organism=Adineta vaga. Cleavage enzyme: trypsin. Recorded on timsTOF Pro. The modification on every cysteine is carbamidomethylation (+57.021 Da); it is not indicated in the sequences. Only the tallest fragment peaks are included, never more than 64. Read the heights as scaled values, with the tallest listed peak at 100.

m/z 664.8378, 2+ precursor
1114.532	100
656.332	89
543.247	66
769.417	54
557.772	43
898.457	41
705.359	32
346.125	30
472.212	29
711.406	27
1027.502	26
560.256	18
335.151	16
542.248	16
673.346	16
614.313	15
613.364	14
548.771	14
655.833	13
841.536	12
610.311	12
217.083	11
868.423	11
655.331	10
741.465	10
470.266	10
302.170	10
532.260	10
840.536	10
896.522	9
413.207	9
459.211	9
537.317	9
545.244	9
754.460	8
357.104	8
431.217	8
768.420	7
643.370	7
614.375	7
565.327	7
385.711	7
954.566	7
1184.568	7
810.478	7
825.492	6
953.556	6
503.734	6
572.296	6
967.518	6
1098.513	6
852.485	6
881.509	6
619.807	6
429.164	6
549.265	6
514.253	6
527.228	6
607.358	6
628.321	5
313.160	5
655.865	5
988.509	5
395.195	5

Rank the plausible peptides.
TLTDELLAHCR, 99%

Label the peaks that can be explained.
217.083: int. TD
335.151: y2
346.125: int. TDE
413.207: b4-H2O
431.217: b4
459.211: int. LTDE
472.212: y3
532.260: a5
542.248: b5-H2O
543.247: y4
548.771: y9-H2O 2+
549.265: y9-NH3 2+
557.772: y9 2+
560.256: b5
614.313: y10 2+
655.331: b6-H2O
655.833: prec-H2O 2+
656.332: y5
673.346: b6
768.420: b7-H2O
769.417: y6
898.457: y7
1114.532: y9

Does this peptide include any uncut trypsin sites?
Missed cleavages: none.

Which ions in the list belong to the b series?
b4, b5 and b6.

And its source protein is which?
EF-hand domain-containing protein (EDS130_LOCUS6682, A0A813VI21, Adineta ricciae), residues 14 to 24 (other genes whose proteins hold it: 1).

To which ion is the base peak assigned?
m/z 1114.532, ion y9, the last 9 residues (TDELLAHCR), charge 1+.